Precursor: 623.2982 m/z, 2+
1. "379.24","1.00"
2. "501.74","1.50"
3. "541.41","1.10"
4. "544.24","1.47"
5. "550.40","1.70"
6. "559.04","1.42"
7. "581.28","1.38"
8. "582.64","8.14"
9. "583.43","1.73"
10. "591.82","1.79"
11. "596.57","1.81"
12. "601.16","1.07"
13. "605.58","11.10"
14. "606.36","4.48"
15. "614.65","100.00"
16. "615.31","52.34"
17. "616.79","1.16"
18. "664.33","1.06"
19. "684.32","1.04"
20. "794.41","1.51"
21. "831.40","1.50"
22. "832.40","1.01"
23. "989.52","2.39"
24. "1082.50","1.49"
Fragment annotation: 989.52: y9, 614.65: p-18^2
Top candidate: QQGTTADM[+15.9949]IHK 0.99
Elemental formula: C50H84N16O19S
Monoisotopic mass: 1244.5819 Da
Matched intensity: 50%
Bond coverage: 1 of 10
From protein: Oxaloacetate tautomerase YcgM (ycgM, P76004)
Protein positions: 158-168
Taxon: Escherichia coli
Residues the ladder does not order: G3-K11

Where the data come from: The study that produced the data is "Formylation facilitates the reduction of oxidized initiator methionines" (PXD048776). Organism of origin: Escherichia coli. Sample details: method: C18 nanoLC, Orbitrap Fusion Lumos, positive mode, DDA CID. The proteins were cleaved with trypsin. Precursor fragmentation: CID. Expect fragment mass errors of up to 0.5 m/z.